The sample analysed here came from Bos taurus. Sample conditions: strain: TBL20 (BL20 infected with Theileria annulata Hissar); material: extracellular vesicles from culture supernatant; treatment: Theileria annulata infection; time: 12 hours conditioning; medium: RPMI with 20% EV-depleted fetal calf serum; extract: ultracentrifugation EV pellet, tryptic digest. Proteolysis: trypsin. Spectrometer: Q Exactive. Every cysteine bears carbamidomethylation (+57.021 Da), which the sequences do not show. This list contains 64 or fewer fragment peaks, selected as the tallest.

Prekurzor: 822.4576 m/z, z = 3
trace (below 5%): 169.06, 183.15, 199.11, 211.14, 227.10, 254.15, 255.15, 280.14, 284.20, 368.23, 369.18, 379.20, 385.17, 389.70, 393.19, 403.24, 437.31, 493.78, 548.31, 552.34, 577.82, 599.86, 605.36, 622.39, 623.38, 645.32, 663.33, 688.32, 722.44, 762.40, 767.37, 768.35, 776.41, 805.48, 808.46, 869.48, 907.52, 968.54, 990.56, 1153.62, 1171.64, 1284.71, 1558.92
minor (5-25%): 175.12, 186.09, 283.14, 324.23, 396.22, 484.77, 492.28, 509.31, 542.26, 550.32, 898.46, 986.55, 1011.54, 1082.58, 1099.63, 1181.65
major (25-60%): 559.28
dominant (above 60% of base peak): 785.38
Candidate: ANPLLIDAVTYLVALIPEPSAER
P(correct): 99%
Modified residues: none
Elemental formula: C113H185N27O34
Monoisotopic mass: 2464.3577 Da
Share of listed intensity explained: 81%
From protein: Apolipoprotein B (APOB, E1BNR0)
Organism: Bos taurus
Marked peaks:
175.12 y1
559.28 y5
280.14 y5++
688.32 y6
785.38 y7
393.19 y7++
898.46 y8
1011.54 y9
1082.58 y10
1181.65 y11
186.09 b2
283.14 b3
396.22 b4
509.31 b5
622.39 b6
808.46 b8
907.52 b9
1171.64 b11
1284.71 b12
542.26 y5-NH3
767.37 y7-H2O
768.35 y7-NH3
169.06 b2-NH3
379.20 b4-NH3
492.28 b5-NH3
605.36 b6-NH3
990.56 b10-H2O
1153.62 b11-H2O
255.15 a3
368.23 a4
183.15 int. PL-CO
199.11 int. PE-CO
211.14 int. PL
227.10 int. PE
284.20 int. LVA
324.23 int. PLL
385.17 int. EPSA
437.31 int. PLLI
552.34 int. PLLID